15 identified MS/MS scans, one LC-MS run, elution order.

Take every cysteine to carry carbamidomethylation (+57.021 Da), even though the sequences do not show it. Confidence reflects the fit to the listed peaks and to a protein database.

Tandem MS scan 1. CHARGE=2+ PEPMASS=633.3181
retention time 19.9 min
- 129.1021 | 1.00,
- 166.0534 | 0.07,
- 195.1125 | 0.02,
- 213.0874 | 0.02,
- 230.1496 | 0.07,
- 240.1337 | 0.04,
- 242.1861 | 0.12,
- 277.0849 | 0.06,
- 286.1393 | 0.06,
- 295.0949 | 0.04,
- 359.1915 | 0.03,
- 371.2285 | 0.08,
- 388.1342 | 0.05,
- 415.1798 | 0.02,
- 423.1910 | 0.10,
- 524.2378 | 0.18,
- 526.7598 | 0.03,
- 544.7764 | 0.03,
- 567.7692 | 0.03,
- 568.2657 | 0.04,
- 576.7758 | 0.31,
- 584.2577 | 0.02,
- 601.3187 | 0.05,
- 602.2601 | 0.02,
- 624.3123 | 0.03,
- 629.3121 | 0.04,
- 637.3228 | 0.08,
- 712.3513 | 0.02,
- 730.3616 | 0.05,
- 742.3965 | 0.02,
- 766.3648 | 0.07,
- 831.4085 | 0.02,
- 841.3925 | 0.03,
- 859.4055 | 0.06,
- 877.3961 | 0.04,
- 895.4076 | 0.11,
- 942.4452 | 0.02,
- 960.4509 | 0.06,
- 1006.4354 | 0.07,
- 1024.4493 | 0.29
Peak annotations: y1 +M[Oxidation] at 166.05, y2 +E at 295.09, y3 +K at 423.19, y4 +T at 524.24, y5 +I at 637.32, y6 +E at 766.36, y7 +E at 895.41, y8 +E at 1024.45, y9^2 +K at 576.78, b2 +IK at 242.19, b3 +E at 371.23, b5 +EE at 629.31, b6 +I at 742.40, y2-H2O at 277.08, y3-CH4SO at 359.19, y7-CH4SO at 831.41, y7-H2O at 877.40, y8-CH4SO at 960.45, y8-H2O at 1006.44, y9-CH4SO^2 at 544.78, y9-H2O^2 at 567.77, y9-NH3^2 at 568.27, a5 at 601.32, precursor-H2O^2 at 624.31, internal TK at 230.15, internal EEE at 388.13
Candidates, best first: {"IKEEEITKEM[Oxidation]": 0.99}
Elemental formula: C53H92N12O21S
Share of listed intensity explained: 59%
Observed mass: 1264.622 Da

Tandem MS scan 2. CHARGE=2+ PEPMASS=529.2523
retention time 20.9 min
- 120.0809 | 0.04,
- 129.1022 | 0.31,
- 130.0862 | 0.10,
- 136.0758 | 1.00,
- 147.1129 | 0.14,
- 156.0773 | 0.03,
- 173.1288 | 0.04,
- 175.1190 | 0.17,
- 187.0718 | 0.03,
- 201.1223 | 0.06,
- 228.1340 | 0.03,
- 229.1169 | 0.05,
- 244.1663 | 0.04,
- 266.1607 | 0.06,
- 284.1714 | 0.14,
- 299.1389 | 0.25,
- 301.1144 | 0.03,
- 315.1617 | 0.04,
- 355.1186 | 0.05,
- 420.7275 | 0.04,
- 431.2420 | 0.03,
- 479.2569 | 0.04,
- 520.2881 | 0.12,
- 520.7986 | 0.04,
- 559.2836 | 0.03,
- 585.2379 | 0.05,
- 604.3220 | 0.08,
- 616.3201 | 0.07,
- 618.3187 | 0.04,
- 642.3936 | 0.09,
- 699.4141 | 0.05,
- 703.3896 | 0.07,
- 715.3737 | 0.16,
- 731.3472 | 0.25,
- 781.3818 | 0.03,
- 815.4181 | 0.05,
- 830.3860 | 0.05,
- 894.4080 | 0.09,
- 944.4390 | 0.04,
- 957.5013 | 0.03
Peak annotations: y1 +R at 175.12, y5 at 604.32, y6 +V at 703.39, y7^2 +H at 420.73, b3 +CGH at 355.12, immonium F at 120.08
Candidates, best first: {"CGHVNFPAR": 0.90}
Elemental formula: C45H68N16O12S
Share of listed intensity explained: 11%
Observed mass: 1056.490 Da

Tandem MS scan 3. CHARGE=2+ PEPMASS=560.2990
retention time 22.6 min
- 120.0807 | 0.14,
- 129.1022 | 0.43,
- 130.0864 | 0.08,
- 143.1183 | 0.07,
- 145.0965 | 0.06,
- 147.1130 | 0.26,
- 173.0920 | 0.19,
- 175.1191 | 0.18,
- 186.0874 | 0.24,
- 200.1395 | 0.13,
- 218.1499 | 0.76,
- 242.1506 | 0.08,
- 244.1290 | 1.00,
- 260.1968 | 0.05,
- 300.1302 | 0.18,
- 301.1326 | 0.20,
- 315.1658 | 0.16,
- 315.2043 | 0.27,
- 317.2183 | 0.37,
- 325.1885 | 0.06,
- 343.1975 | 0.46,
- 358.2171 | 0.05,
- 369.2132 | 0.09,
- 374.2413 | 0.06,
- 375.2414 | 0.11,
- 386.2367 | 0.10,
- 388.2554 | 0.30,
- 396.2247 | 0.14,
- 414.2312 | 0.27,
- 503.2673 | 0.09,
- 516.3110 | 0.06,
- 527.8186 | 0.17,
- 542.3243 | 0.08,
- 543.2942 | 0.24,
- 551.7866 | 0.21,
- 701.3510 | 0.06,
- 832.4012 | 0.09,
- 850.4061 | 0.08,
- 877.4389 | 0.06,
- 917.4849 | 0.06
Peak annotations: y1 +R at 175.12, y8 at 850.41, b5 at 543.29, b7 +AS at 701.35, b8 +M at 832.40, precursor-NH3^2 at 551.79
Candidates, best first: {"RISEGASMIR": 0.90}
Elemental formula: C45H82N16O15S
Share of listed intensity explained: 11%
Observed mass: 1118.583 Da

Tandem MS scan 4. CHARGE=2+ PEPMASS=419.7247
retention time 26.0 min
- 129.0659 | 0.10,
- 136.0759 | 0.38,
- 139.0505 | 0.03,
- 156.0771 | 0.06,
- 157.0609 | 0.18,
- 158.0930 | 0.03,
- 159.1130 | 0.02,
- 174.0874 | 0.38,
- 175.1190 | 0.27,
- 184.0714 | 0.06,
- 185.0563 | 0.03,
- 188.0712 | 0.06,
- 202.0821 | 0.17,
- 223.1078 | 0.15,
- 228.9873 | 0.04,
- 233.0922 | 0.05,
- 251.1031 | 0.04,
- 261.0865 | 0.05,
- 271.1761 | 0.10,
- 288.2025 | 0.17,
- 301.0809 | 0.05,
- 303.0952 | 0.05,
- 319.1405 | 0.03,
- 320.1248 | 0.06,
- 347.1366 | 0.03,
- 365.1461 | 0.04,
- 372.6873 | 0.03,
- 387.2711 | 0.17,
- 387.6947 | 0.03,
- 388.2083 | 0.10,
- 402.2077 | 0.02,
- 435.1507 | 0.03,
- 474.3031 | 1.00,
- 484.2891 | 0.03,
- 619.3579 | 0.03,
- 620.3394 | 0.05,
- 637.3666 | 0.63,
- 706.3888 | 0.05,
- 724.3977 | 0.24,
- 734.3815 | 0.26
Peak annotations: y1 +R at 175.12, y2 +L at 288.20, y3 +V at 387.27, y4 +S at 474.30, y5 +Y at 637.37, y6 +S at 724.40, b2 +NS at 202.08, b3 +Y at 365.15, y1-NH3 at 158.09, y2-NH3 at 271.18, y5-H2O at 619.36, y5-NH3 at 620.34, y6-H2O at 706.39, b2-H2O at 184.07, b2-NH3 at 185.06, b3-H2O at 347.14, b4-NH3 at 435.15, a2 at 174.09, internal SY-CO at 223.11, internal SY-H2O at 233.09, internal SY at 251.10, immonium Y at 136.08
Candidates, best first: {"NSYSVLR": 0.99}
Elemental formula: C36H59N11O12
Share of listed intensity explained: 77%
Observed mass: 837.435 Da

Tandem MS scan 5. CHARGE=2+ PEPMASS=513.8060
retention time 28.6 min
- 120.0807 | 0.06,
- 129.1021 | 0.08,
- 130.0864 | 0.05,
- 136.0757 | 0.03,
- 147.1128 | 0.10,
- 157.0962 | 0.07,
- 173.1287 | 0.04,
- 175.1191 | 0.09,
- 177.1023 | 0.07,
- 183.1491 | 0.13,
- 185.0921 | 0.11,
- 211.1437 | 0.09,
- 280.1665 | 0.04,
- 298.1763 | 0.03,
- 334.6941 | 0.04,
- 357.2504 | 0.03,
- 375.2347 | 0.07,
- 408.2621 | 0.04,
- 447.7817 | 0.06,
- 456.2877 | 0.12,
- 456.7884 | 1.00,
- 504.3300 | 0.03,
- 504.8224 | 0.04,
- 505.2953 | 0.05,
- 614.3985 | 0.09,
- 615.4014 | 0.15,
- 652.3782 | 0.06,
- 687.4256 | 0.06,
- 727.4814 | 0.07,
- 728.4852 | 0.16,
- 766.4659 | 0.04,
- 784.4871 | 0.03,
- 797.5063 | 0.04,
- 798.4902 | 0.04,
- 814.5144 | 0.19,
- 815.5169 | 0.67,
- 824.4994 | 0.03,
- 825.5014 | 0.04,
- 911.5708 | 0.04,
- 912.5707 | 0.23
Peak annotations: y1 +R at 175.12, y3 +TV at 375.23, b6 at 652.38, precursor-NH3^2 at 505.30
Candidates, best first: {"RGIIPDTVR": 0.85, "something else": 0.15}
Elemental formula: C44H79N15O13
Share of listed intensity explained: 6%
Observed mass: 1025.597 Da

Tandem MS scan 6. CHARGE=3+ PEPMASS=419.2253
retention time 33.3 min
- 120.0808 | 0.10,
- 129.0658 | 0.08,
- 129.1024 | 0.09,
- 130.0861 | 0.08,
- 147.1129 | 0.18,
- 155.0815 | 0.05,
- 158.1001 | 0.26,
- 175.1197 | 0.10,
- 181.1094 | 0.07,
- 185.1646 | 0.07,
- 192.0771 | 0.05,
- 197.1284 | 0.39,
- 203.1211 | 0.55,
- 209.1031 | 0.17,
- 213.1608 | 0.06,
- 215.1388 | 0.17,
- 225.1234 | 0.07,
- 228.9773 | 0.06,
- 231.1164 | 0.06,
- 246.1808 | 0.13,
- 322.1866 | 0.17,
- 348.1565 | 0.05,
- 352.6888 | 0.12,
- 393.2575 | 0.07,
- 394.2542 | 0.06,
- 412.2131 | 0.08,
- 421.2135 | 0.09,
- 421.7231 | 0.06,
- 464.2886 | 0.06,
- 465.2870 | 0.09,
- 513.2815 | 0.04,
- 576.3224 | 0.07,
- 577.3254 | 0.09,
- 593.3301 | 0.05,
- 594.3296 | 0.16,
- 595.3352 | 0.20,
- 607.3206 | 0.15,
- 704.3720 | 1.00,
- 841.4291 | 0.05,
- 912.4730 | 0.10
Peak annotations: y1 +R at 175.12, y5 at 607.32, y6 +P at 704.37, y6^2 at 352.69, y7 +H at 841.43, y7^2 at 421.21, y8 +A at 912.47, y9^2 +I at 513.28, b2 +MV at 231.12, y7-H2O^2 at 412.21, a2 at 203.12, internal PG at 155.08, internal AH-CO at 181.11, internal VI-CO at 185.16, internal AH at 209.10, internal VI at 213.16, internal IAH at 322.19, immonium F at 120.08
Candidates, best first: {"MVIAHPGVFER": 0.98}
Elemental formula: C57H90N16O14S
Share of listed intensity explained: 55%
Observed mass: 1254.654 Da

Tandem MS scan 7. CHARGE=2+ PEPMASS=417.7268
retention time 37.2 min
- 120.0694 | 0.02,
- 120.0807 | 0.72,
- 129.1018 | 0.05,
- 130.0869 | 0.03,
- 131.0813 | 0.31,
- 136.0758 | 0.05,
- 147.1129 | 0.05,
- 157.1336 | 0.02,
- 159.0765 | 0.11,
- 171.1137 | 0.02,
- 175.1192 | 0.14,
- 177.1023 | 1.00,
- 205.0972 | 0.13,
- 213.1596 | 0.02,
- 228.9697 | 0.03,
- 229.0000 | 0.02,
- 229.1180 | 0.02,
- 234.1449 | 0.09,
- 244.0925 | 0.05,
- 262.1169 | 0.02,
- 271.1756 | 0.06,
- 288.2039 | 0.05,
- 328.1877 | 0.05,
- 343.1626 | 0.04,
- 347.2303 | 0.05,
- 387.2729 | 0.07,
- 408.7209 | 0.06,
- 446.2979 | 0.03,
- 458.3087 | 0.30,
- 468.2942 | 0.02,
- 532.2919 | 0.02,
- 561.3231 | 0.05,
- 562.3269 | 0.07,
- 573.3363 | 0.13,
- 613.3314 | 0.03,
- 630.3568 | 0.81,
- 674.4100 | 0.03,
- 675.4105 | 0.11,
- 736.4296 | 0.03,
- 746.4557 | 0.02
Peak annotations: y1 +R at 175.12, y2 +L at 288.20, y3 +V at 387.27, y4 +A at 458.31, y5 +D at 573.34, y6 +G at 630.36, b2 +GF at 205.10, b3 +G at 262.12, y2-NH3 at 271.18, y6-NH3 at 613.33, a2 at 177.10, precursor-H2O^2 at 408.72, internal AV at 171.11, internal VL at 213.16, internal GDA at 244.09, internal GDAV at 343.16, immonium F at 120.08
Candidates, best first: {"GFGDAVLR": 0.99}
Elemental formula: C37H59N11O11
Share of listed intensity explained: 74%
Observed mass: 833.439 Da

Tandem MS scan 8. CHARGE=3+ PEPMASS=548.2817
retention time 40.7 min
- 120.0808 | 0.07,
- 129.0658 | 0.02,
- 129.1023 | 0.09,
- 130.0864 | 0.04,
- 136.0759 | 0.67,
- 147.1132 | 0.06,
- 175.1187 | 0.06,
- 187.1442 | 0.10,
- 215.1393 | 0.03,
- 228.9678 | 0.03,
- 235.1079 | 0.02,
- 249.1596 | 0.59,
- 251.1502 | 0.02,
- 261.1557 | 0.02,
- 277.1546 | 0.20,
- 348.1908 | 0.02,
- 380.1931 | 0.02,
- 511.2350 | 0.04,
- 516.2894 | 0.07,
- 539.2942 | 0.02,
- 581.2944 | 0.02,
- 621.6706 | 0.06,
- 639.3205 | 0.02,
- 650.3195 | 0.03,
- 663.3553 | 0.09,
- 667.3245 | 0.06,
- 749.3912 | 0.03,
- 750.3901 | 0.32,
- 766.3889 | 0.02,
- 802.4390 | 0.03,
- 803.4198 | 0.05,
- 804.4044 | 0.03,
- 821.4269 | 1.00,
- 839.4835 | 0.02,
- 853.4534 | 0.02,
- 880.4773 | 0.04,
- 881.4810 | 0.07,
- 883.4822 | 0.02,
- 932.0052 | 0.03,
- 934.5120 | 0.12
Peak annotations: y1 +K at 147.11, y2 +N at 261.16, y5 +EM[Oxidation]I at 650.32, y6 +V at 749.39, b2 +HL at 251.15, b3 +E at 380.19, b4 +M at 511.24, b6 +VG at 667.32, b7 +V at 766.39, y1-H2O at 129.10, y1-NH3 at 130.09
Candidates, best first: {"HLEMVGVQVEM[Oxidation]INK": 0.90}
Elemental formula: C70H119N19O22S2
Share of listed intensity explained: 10%
Observed mass: 1641.823 Da

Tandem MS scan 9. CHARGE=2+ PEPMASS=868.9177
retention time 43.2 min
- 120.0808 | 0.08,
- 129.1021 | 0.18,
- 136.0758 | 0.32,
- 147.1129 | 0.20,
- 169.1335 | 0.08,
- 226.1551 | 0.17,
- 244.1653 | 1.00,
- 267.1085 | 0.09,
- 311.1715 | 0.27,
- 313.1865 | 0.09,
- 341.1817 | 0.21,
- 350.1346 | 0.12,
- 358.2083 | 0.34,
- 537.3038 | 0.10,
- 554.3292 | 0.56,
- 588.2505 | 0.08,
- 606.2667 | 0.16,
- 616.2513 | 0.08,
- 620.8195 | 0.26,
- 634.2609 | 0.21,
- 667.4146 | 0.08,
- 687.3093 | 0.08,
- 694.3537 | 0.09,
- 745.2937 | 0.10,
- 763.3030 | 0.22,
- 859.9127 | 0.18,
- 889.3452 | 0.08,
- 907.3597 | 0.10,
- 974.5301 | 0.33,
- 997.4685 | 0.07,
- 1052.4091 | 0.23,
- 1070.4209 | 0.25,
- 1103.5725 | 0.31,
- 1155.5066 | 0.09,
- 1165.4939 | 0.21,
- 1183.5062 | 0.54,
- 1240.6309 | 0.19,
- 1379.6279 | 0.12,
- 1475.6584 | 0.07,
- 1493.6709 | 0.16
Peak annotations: y1 +K at 147.11, y2 +P at 244.17, y3 +N at 358.21, y5 +PV at 554.33, y6 +L at 667.41, y9 +GSY at 974.53, y10 +E at 1103.57, y11 +H at 1240.63, y11^2 at 620.82, y12^2 +F at 694.35, b3 +EGY at 350.13, b5 +FH at 634.26, b6 +E at 763.30, b8 +GS at 907.36, b9 +Y at 1070.42, b10 +L at 1183.51, b12 +PV at 1379.63, b13 +N at 1493.67, y1-H2O at 129.10, y2-H2O at 226.16, y3-NH3 at 341.18, y5-NH3 at 537.30, b5-H2O at 616.25, b6-H2O at 745.29, b8-H2O at 889.35, b9-H2O at 1052.41, b10-H2O at 1165.49, b13-H2O at 1475.66, a5 at 606.27, a10 at 1155.51, precursor-H2O^2 at 859.91, internal HE at 267.11, internal PVN at 311.17, immonium F at 120.08, immonium Y at 136.08
Candidates, best first: {"EGYFHEGSYLPVNPK": 0.99}
Elemental formula: C81H113N19O24
Share of listed intensity explained: 95%
Observed mass: 1735.821 Da

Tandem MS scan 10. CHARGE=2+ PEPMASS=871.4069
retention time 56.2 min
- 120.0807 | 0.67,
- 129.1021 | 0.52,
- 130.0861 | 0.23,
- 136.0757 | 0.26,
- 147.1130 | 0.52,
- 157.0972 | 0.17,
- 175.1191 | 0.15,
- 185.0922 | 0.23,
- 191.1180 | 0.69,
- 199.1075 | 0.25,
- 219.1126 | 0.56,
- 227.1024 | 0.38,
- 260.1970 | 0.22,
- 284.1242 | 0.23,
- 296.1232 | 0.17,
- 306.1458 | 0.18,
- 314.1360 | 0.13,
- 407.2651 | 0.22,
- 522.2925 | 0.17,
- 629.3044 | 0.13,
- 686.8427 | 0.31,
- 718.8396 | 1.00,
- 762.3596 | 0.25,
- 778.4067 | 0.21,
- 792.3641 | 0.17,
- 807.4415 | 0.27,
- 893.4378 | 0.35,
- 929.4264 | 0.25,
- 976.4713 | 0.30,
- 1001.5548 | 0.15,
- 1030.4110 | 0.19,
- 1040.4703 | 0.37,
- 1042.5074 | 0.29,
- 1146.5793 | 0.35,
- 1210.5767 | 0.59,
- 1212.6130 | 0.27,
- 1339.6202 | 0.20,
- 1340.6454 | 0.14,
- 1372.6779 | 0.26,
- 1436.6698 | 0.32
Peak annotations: y1 +K at 147.11, y2 +L at 260.20, y3 +F at 407.27, y4 +D at 522.29, y6 +QQ at 778.41, y7 +D at 893.44, y8 +M[Oxidation] at 1040.47, y10 +GL at 1210.58, y11 +E at 1339.62, y12 +P at 1436.67, y12^2 at 718.84, y13^2 +S at 762.36, b2 +AF at 219.11, b3 +S at 306.15, y1-H2O at 129.10, y1-NH3 at 130.09, y8-CH4SO at 976.47, y10-CH4SO at 1146.58, y12-CH4SO at 1372.68, y12-CH4SO^2 at 686.84, a2 at 191.12, internal SP-CO at 157.10, internal SP at 185.09, internal PE-CO at 199.11, internal PE at 227.10, internal PEG at 284.12, internal SPE-H2O at 296.12, internal SPE at 314.14, immonium F at 120.08
Candidates, best first: {"AFSPEGLM[Oxidation]DQQDFLK": 0.99}
Elemental formula: C77H116N18O26S
Share of listed intensity explained: 81%
Observed mass: 1740.799 Da

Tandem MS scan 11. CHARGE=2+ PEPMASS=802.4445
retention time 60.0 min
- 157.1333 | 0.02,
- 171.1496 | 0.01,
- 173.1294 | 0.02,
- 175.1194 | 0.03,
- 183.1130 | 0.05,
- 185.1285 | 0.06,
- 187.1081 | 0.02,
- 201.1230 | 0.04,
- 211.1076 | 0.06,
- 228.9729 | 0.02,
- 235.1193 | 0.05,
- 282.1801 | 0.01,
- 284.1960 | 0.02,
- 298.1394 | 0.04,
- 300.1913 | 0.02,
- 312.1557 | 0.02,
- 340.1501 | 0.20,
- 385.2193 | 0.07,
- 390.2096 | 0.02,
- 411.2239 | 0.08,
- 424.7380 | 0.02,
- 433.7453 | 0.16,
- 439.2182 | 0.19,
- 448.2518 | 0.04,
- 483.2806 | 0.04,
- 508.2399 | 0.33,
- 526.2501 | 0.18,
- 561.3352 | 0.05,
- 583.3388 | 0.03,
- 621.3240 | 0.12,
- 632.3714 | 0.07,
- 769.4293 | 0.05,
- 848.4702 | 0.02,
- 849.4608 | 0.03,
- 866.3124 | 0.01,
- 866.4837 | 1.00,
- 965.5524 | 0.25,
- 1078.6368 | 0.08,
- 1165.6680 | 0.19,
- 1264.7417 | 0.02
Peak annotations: y1 +R at 175.12, y4 +SSV at 448.25, y5 +I at 561.34, y6 +A at 632.37, y7 +H at 769.43, y7^2 at 385.22, y8 +P at 866.48, y8^2 at 433.75, y9 +V at 965.55, y9^2 at 483.28, y10 +I at 1078.64, y11 +S at 1165.67, y11^2 at 583.34, y12 +V at 1264.74, b2 +[Gln->pyro-Glu]-QV at 211.11, b3 +E at 340.15, b4 +V at 439.22, b5 +S at 526.25, y8-H2O at 848.47, y8-NH3 at 849.46, y8-H2O^2 at 424.74, b5-H2O at 508.24, b6-H2O at 621.32, a2 at 183.11, a3 at 312.16, a4 at 411.22, internal AI-CO at 157.13, internal SI-CO at 173.13, internal AI at 185.13, internal VS at 187.11, internal SI at 201.12, internal PH at 235.12, internal VSI-H2O at 282.18, internal VSI at 300.19
Candidates, best first: {"[Gln->pyro-Glu]-QVEVSIVPHAISSVR": 0.99}
Elemental formula: C71H118N20O22
Share of listed intensity explained: 97%
Observed mass: 1602.874 Da

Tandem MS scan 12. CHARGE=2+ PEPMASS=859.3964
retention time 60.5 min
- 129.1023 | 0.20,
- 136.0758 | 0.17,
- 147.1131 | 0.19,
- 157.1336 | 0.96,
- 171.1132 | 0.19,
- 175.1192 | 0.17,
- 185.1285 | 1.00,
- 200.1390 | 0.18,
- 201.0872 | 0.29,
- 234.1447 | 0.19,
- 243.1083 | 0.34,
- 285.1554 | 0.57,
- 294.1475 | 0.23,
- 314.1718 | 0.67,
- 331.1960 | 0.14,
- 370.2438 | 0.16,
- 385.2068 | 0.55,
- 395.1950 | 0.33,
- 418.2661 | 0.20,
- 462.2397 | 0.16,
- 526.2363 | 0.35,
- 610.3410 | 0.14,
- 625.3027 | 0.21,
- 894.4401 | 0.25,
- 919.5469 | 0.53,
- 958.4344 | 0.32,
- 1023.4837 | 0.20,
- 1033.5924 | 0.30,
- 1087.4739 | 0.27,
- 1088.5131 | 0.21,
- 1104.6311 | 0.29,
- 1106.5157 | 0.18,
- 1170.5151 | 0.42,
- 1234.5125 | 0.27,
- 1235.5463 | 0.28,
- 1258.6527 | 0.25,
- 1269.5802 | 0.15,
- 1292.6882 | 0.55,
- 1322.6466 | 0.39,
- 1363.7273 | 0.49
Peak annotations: y1 +K at 147.11, y2 +M[Oxidation] at 294.15, y3 +T at 395.20, y4 +M at 526.24, y5 +V at 625.30, y8 +GFE at 958.43, y9 +E at 1087.47, y10 +M[Oxidation] at 1234.51, b2 +AL at 185.13, b3 +E at 314.17, b4 +A at 385.21, y1-H2O at 129.10, y3-CH4SO at 331.20, y4-CH4SO at 462.24, y8-CH4SO at 894.44, y9-CH4SO at 1023.48, y10-CH4SO at 1170.52, y11-CH4SO at 1269.58, a2 at 157.13, internal AV at 171.11, internal EA at 201.09
Candidates, best first: {"ALEAVM[Oxidation]EGFEVMTM[Oxidation]K": 0.99}
Elemental formula: C73H120N16O25S3
Share of listed intensity explained: 57%
Observed mass: 1716.778 Da

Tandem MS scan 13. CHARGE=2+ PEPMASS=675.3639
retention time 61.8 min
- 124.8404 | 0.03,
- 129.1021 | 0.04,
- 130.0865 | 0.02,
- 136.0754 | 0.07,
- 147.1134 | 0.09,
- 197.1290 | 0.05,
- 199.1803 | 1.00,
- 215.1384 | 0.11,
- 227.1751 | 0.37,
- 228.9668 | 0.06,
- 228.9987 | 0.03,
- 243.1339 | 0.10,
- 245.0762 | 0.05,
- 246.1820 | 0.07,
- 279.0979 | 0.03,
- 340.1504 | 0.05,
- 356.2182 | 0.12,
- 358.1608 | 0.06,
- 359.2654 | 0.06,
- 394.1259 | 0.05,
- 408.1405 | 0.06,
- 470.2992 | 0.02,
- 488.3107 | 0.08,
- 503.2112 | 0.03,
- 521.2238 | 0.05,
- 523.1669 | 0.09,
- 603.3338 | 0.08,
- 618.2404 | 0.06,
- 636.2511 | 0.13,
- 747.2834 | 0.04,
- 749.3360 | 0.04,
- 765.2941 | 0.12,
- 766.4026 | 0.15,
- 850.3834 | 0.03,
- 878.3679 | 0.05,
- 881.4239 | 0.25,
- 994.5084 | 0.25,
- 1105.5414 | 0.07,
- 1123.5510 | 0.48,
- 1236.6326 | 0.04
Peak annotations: y1 +K at 147.11, y2 +V at 246.18, y3 +I at 359.27, y4 +E at 488.31, y5 +D at 603.33, y6 +Y at 766.40, y7 +D at 881.42, y8 +L at 994.51, y9 +E at 1123.55, y10 +I at 1236.63, b2 +LI at 227.18, b3 +E at 356.22, y1-H2O at 129.10, y1-NH3 at 130.09, y4-H2O at 470.30, y9-H2O at 1105.54, a2 at 199.18, internal IE-CO at 215.14, internal IE at 243.13, internal DE at 245.08, internal DY at 279.10, internal ELD-H2O at 340.15, internal ELD at 358.16, internal DYD at 394.13, internal YDE at 408.14, internal ELDY at 521.22, internal DYDE at 523.17, immonium Y at 136.08
Candidates, best first: {"LIELDYDEIVK": 0.99}
Elemental formula: C62H100N12O21
Share of listed intensity explained: 86%
Observed mass: 1348.713 Da

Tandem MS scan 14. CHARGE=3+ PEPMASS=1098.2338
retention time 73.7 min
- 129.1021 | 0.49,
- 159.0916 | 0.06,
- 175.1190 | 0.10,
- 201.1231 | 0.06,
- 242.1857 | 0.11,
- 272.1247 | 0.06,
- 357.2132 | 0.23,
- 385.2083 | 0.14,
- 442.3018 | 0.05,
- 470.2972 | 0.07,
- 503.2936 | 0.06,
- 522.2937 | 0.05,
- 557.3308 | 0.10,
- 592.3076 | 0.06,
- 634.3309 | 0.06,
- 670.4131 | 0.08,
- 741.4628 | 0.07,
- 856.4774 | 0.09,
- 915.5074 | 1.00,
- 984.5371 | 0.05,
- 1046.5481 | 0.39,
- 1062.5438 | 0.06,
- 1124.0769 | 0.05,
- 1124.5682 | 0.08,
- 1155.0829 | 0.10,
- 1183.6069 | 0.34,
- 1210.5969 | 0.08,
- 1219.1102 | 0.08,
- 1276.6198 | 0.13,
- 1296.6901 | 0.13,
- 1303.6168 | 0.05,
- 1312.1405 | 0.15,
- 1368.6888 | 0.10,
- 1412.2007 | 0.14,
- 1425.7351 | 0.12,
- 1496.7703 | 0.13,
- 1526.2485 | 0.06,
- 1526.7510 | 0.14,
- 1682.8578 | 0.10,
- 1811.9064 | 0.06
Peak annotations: y1 +R at 175.12, y4 +SIQ at 503.29, y5 +M at 634.33, y8 +PAL at 915.51, y9 +M at 1046.55, y10 +H at 1183.61, y10^2 at 592.31, y11 +L at 1296.69, y12 +E at 1425.74, y13 +A at 1496.77, y14 +W at 1682.86, y15 +E at 1811.91, y18^2 +AQL at 1062.54, y20^2 +GQ at 1155.08, y21^2 +Q at 1219.11, y22^2 +D at 1276.62, y23^2 +A at 1312.14, y25^2 +SL at 1412.20, y27^2 +DI at 1526.25, b2 +IK at 242.19, b3 +D at 357.21, b4 +I at 470.30, b5 +S at 557.33, b6 +L at 670.41, b8 +AD at 856.48, b9 +Q at 984.54, b20^2 at 1124.08, y21-NH3^2 at 1210.60, y23-NH3^2 at 1303.62, a4 at 442.30, internal IS at 201.12, immonium W at 159.09, y27^2 13C at 1526.75
Candidates, best first: {"IKDISLADQGQAQLEWAELHMPALMSIQR": 0.99}
Elemental formula: C144H234N40O44S2
Share of listed intensity explained: 82%
Observed mass: 3291.680 Da

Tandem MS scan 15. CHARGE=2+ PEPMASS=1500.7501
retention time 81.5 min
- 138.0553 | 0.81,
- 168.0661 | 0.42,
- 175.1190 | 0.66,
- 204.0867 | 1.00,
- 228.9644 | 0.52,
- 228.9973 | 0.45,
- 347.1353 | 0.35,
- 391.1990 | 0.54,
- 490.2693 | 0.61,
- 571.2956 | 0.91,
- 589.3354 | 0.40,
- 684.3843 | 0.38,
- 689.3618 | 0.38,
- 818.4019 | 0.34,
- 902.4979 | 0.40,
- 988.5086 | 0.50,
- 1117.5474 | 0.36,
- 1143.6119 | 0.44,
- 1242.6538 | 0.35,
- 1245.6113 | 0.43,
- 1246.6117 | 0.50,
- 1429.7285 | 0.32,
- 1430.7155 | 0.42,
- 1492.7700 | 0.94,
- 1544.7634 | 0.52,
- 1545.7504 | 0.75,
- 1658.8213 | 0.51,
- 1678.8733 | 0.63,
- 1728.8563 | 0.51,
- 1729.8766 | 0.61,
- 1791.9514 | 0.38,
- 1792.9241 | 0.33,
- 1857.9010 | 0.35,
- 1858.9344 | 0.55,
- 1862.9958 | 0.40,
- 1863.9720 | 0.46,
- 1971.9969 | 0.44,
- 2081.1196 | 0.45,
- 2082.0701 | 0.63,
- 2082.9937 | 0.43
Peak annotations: y1 +R at 175.12, y9 at 1143.61, y10 +V at 1242.65, y12 +SY at 1492.77, y14 +SV at 1678.87, y15 +L at 1791.95, y16 +A at 1863.00, b18 at 1857.90, y17-H2O^2 at 988.51, b3-H2O at 347.14, b20-NH3 at 2082.99, internal YVQ at 391.20
Candidates, best first: {"NYSIANSAVSMALSVSYVQNLIEELER": 0.90}
Elemental formula: C130H210N34O45S
Share of listed intensity explained: 29%
Observed mass: 2999.486 Da

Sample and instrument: Experimental condition: organism: Metallosphaera javensis and Candidatus Micrarchaeota ARM-1; material: whole cells; treatment: co-culture with symbiont ARM-1. Proteins were proteolysed with trypsin. Instrument: Orbitrap Exploris 480, HCD.